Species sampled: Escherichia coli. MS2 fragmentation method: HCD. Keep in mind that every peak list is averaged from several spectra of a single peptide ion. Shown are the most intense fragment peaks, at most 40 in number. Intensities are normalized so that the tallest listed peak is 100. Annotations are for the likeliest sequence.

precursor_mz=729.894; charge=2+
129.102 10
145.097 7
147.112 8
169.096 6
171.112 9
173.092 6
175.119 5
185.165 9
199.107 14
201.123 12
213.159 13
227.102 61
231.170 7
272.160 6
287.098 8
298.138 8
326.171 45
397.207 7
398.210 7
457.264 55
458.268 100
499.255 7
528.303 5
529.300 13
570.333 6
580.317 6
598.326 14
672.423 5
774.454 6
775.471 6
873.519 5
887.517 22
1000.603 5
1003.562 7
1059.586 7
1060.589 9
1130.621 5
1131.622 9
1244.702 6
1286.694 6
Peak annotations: 147.112 (y1), 672.423 (y6), 887.517 (y8), 1000.603 (y9), 1286.694 (y13), 173.092 (b2), 129.102 (y1-H2O), 145.097 (a2)
Shortlist:
1) ATGGGDISQAEVLLK 90%
Modified residues: none | Molecular formula: C62H107N17O23 | Share of listed intensity explained: 13% | Bond coverage: 5 of 14 | Species: Escherichia coli